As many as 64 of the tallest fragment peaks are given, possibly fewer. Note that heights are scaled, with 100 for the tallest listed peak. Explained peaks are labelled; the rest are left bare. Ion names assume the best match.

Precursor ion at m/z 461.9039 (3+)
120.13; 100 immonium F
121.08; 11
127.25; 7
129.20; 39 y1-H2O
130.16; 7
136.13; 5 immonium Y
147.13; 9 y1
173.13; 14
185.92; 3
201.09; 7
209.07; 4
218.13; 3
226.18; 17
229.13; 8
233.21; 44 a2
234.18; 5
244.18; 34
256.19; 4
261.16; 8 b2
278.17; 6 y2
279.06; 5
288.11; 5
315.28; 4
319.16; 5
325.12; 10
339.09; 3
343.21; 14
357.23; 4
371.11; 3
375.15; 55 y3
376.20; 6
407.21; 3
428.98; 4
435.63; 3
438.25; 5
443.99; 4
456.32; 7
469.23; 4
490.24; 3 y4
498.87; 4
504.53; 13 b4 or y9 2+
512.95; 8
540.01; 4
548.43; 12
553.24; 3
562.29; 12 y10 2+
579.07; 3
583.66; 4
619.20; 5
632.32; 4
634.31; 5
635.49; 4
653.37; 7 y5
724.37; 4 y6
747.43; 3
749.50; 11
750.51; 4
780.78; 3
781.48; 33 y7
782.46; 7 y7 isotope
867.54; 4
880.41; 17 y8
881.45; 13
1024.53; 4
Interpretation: FIDKVGAYDPMK
How sure: 99%
Alternatives: nothing close
PTMs: none
Theoretical neutral mass: 1382.6904 Da
Precursor mass error: -0.4 ppm
Cleavages seen: 9 of 11
Protein match: Small ribosomal subunit protein bS16 (rpsP, A9W0G1)
Organism: Methylorubrum extorquens
Neutral mass: 1382.690 Da
Order not shown by the fragments: F1-I2, D3-K4

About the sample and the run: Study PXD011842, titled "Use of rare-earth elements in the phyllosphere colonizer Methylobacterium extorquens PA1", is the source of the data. The sample was sourced from Methylorubrum extorquens PA1. Recorded for this sample: strain: PA1; material: bacterial cells. Cleaved with trypsin. Fragment spectra were generated by HCD and measured on Orbitrap Fusion. Low-resolution MS/MS; allow 0.5 m/z on fragment masses.